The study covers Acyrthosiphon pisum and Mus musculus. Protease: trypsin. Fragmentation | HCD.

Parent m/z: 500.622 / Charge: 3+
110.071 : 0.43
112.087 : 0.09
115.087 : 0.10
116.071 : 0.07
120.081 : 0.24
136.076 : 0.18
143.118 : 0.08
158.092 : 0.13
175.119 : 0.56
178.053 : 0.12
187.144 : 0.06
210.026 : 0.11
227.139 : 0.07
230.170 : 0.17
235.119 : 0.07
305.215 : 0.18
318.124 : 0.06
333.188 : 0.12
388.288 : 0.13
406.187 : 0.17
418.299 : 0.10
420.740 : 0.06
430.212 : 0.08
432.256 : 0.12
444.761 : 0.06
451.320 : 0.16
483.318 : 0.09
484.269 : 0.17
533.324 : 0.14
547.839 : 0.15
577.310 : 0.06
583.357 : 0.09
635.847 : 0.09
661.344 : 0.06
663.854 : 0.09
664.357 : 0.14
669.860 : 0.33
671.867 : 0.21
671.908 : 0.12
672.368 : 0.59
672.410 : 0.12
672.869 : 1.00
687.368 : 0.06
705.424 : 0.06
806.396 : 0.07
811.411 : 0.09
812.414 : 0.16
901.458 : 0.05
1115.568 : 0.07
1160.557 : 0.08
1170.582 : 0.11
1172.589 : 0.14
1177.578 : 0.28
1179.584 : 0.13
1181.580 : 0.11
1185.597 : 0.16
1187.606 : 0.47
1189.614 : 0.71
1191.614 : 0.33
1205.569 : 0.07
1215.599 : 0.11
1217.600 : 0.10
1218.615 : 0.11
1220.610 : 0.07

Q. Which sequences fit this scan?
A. (+304.21)-IDK(+304.21)EAC(+57.02)R (99%)

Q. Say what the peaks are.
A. 112.087 = immonium R-NH3 | 158.092 = y1-NH3 | 175.119 = y1 | 305.215 = intact tag | 318.124 = y2-NH3 | 406.187 = y3 | 418.299 = b1 | 483.318 = b3^2+ | 484.269 = y5^2+ | 533.324 = b2 | 547.839 = b4^2+ | 583.357 = b5^2+